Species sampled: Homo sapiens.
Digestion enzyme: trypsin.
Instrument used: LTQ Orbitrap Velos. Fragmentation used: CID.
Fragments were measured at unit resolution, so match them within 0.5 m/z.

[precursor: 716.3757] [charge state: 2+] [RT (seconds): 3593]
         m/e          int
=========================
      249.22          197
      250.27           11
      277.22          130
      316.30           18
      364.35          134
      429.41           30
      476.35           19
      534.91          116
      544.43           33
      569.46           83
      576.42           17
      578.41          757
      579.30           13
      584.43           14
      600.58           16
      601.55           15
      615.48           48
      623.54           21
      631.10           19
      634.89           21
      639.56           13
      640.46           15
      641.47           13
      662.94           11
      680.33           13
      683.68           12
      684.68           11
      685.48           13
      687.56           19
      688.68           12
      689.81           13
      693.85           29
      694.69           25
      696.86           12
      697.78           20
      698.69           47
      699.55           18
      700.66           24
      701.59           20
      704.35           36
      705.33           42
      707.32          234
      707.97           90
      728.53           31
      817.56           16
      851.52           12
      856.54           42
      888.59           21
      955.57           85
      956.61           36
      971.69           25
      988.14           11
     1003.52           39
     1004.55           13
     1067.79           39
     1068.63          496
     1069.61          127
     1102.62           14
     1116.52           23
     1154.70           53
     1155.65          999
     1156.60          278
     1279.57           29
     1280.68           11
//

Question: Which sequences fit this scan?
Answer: YISPDQLADLYK[+6.0201], probability 0.99

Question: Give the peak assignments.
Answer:
| m/z | ion |
|---|---|
| 249.22 | a2 |
| 277.22 | b2 |
| 316.30 | y2 |
| 364.35 | b3 |
| 429.41 | y3 |
| 534.91 | y9 2+ |
| 544.43 | y4 |
| 569.46 | y10-H2O 2+ |
| 578.41 | y10 2+ |
| 615.48 | y5 |
| 634.89 | y11 2+ |
| 704.35 | b6 |
| 707.32 | parent-H2O 2+ |
| 728.53 | y6 |
| 856.54 | y7 |
| 888.59 | b8 |
| 971.69 | y8 |
| 1003.52 | b9 |
| 1004.55 | b9 13C |
| 1068.63 | y9 |
| 1069.61 | y9 13C |
| 1116.52 | b10 |
| 1155.65 | y10 |
| 1156.60 | y10 13C |
| 1279.57 | b11 |
| 1280.68 | b11 13C |

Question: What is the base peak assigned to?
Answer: m/z 1155.65 is due to y10, that is, the last 10 residues (SPDQLADLYK), charge 1+.

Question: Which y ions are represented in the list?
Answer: y2, y3, y4, y5, y6, y7, y8, y9, y10 and y11.